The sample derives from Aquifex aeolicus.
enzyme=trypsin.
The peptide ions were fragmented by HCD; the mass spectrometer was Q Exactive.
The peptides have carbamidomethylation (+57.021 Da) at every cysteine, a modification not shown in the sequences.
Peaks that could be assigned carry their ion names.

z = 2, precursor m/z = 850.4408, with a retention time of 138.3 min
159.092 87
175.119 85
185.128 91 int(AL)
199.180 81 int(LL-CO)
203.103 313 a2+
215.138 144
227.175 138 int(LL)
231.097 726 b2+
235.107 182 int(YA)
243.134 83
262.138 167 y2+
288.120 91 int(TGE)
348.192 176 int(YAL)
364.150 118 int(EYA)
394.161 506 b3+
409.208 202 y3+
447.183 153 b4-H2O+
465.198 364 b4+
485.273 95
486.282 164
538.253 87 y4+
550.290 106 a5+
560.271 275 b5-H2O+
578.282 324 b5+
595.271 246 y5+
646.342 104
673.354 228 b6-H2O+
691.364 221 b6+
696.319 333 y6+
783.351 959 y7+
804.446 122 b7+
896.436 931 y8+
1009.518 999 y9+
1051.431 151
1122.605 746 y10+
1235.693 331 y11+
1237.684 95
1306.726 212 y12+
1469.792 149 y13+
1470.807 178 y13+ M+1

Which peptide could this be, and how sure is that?
TEYALLLLSTGEFDK [very high, 99%]

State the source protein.
Uncharacterized protein (aq_854, O67021), residues 257 to 271.